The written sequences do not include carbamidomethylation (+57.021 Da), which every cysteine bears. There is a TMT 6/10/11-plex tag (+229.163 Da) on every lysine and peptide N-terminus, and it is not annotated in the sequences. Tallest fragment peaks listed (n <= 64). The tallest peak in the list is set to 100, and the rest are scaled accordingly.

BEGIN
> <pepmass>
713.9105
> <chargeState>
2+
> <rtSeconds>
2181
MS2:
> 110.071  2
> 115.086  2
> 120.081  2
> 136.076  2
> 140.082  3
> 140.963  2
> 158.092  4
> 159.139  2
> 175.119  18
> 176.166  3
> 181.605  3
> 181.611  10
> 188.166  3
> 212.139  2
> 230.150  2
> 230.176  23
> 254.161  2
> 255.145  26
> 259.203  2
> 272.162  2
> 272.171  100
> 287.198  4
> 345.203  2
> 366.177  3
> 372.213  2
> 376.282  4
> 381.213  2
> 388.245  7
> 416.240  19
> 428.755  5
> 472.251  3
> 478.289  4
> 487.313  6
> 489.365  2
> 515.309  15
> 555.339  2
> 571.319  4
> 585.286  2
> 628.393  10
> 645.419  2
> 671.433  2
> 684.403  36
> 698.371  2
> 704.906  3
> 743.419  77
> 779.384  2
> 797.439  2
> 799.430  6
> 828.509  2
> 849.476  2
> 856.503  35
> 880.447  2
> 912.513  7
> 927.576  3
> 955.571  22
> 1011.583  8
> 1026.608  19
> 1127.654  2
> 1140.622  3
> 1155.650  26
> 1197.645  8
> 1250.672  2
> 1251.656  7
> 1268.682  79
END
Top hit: GEVLDIVAEPR, probability 99%
Chemical formula: C60[13C]4H108N15[15N]O20
Theoretical neutral mass: 1425.8030 Da
Precursor mass error: +2.4 ppm
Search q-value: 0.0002
Protein's organism: Escherichia coli
Residues the ladder does not order: none
Fragment annotation:
  158.09 y1-NH3
  175.12 y1
  254.16 y2-H2O
  255.15 y2-NH3
  272.17 y2
  388.25 a2
  416.24 b2
  472.25 y4
  487.31 a3
  515.31 b3
  571.32 y5
  628.39 b4
  684.40 y6
  704.91 prec-H2O^2+
  743.42 b5
  799.43 y7
  828.51 a6
  856.50 b6
  912.51 y8
  927.58 a7
  955.57 b7
  1011.58 y9
  1026.61 b8
  1127.65 a9
  1140.62 y10
  1155.65 b9

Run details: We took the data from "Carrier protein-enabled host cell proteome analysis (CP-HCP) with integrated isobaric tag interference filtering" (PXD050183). In terms of species, the sample is from Escherichia coli. Sample details: strain: DH5-alpha; material: cell lysate digest; medium: LB broth. The protein sample was treated with trypsin for digestion. Spectra were acquired by HCD fragmentation; the instrument was Orbitrap Fusion.